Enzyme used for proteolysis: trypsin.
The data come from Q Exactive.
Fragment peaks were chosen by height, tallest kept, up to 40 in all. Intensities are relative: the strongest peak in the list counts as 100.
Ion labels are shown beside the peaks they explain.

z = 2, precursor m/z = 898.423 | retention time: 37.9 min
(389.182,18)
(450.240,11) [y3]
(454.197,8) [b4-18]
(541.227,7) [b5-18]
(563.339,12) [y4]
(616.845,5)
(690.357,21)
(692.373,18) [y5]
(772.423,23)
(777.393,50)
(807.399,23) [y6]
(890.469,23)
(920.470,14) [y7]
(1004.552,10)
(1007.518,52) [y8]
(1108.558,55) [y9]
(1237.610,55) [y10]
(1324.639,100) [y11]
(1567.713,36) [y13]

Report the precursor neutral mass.
1794.831 Da, obtained as 2 × (m/z − 1.00728).

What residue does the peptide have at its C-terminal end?
Arginine (R).

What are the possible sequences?
EVDQSETSLDELFQR (0.99)

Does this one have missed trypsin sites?
None.

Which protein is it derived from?
LYR motif-containing protein At3g19508 (At3g19508, Q1G3M2), residues 39 to 53; number of other genes with the same peptide: 1.